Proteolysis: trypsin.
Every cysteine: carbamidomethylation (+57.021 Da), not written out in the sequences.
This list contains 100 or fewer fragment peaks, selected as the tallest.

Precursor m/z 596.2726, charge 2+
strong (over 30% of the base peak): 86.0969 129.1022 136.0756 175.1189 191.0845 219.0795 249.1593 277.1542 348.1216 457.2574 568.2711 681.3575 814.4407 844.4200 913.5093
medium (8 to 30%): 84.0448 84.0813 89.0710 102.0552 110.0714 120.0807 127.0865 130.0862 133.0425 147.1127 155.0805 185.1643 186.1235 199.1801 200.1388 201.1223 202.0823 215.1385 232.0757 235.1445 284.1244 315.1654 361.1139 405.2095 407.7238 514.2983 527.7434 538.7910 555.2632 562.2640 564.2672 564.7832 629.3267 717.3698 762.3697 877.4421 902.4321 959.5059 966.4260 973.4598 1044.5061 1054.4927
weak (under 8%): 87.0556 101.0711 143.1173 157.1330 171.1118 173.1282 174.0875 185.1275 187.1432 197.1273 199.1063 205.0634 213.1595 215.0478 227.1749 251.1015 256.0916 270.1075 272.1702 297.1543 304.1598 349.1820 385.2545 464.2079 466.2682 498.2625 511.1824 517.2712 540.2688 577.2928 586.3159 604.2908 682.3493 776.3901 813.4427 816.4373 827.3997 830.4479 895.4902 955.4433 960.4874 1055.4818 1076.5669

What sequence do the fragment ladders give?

From precursor m/z 596.2726 and charge 2+, the neutral mass comes to 1190.531 Da.

y series, C-terminal residue first, counted from water plus a proton (19.018):
y1 175.1189: +156.1011 = R
y2 304.1598: +129.0409 = E
y3 405.2095: +101.0497 = T
y4 568.2711: +163.0616 = Y
y5 681.3575: +113.0864 = L/I
y6 844.4200: +163.0625 = Y
y7 973.4598: +129.0398 = E
y8 1044.5061: +71.0463 = A
From the final y ion to the full peptide (MH+): 147.03 = M(+15.99)

The b ladder begins at 1.007 (a proton) and is read from the N-terminus:
b2 219.0795: +218.0722 = perhaps A + M(+15.99), or M + S (order unknown)
b3 348.1216: +129.0421 = E
b4 511.1824: +163.0608 = Y

The matching sequence is M(ox)AEYIYTER, which has a calculated mass of 1190.528 Da. The steps do not tell L from I, so the letters chosen there are not shown by the ladders.

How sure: 99%
Peak labels: Imm-E-H2O 84.0448 | Imm-L/I 86.0969 | Imm-E 102.0552 | Imm-Y 136.0756 | b2-CH4SO+ 155.0805 | y1+ 175.1189 | a2+ 191.0845 | b2+ 219.0795 | b3-CH4SO+ 284.1244 | y2+ 304.1598 | b3+ 348.1216 | y3+ 405.2095 | b4+ 511.1824 | parent-CH4SO++ 564.2672 | y4+ 568.2711 | y5+ 681.3575 | y6-NH3+ 827.3997 | y6+ 844.4200 | y7-H2O+ 955.4433 | y7+ 973.4598 | y8+ 1044.5061